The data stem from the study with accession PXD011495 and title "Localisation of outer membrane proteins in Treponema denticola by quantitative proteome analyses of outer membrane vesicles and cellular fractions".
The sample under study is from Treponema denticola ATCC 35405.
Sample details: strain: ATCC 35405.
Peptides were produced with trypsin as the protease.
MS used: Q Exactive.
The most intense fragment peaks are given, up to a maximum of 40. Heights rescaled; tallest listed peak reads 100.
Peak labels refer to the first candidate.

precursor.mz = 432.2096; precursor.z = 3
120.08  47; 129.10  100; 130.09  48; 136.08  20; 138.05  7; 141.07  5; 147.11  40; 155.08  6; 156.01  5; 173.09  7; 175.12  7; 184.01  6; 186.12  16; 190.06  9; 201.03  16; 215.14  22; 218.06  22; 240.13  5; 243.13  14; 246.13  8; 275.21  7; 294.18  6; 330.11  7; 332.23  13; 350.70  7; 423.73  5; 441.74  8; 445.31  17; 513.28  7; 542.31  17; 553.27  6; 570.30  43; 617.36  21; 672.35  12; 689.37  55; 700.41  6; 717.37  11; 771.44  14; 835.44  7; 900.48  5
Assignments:
m/z 129.10: y1-H2O+
m/z 130.09: y1-NH3+
m/z 147.11: y1+
m/z 190.06: a2+
m/z 218.06: b2+
m/z 275.21: y2+
m/z 332.23: y3+
m/z 445.31: y4+
m/z 617.36: y6+
m/z 771.44: y8-CH4SO+
m/z 835.44: y8+
m/z 900.48: y9-CH4SO+
Proposed sequence: GC(cam)IEAM(ox)GDLGKK (confident)
Modifications: carbamidomethylation on C2 and oxidation on M6 | Elemental formula: C52H91N15O19S2 | Calculated monoisotopic mass: 1293.6057 Da | Precursor error: +1.0 ppm | Bond coverage: 7 of 11 | Observed mass: 1293.607 Da